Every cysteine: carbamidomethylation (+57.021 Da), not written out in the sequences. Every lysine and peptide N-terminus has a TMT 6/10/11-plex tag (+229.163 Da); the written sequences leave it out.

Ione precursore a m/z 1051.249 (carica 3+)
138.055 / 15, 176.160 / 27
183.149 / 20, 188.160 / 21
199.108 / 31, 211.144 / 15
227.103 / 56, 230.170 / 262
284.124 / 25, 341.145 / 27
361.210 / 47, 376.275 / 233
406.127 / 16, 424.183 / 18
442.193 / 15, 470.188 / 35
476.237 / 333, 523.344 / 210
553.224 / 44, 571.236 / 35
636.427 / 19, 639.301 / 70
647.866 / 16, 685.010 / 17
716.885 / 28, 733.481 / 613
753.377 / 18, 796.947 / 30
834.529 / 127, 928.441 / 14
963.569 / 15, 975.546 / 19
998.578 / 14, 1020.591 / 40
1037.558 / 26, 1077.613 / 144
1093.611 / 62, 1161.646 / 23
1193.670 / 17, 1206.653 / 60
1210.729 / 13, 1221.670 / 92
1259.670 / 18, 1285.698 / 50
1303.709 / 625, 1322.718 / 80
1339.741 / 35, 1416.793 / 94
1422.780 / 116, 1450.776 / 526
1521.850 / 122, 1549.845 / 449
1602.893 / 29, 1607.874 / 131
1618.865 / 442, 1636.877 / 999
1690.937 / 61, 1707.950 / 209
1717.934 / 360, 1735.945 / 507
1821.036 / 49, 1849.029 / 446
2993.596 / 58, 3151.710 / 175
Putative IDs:
1) MDYPKQTQVSVLPEGGETPLFK (prob. 99%)
PTMs: only the fixed ones
Calculated monoisotopic mass: 3150.7244 Da
Share of listed intensity explained: 90%
Protein match: Gelsolin (GSN, P06396)
Position in protein: 369-390
Annotation:
376.275: y1
523.344: y2
636.427: y3
733.481: y4
834.529: y5
963.569: y6
1020.591: y7
1077.613: y8
1206.653: y9
1303.709: y10
1416.793: y11
1602.893: y13
361.210: b1
476.237: b2
639.301: b3
1093.611: b5
1221.670: b6
1322.718: b7
1450.776: b8
1549.845: b9
1636.877: b10
1735.945: b11
1849.029: b12
1285.698: y10-H2O
716.885: b8-H2O 2+
1618.865: b10-H2O
1717.934: b11-H2O
1193.670: a6
1422.780: a8
1521.850: a9
1707.950: a11
1821.036: a12
183.149: int(LP-CO)
199.108: int(TP)
211.144: int(LP)
227.103: int(PE)
284.124: int(PEG)
341.145: int(PEGG)
470.188: int(PEGGE)
571.236: int(PEGGET)
230.170: cleaved tag

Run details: The sample under study is from Homo sapiens. Conditions of this sample: material: esophageal biopsy; multiplexed: Barrett's esophagus, paired adjacent normal and non-Barrett's control biopsies. Protease for the digest: trypsin. The instrument in this experiment was Q Exactive HF-X. Multiply charged fragments may be listed at their singly charged m/z, since the data were charge-deconvoluted.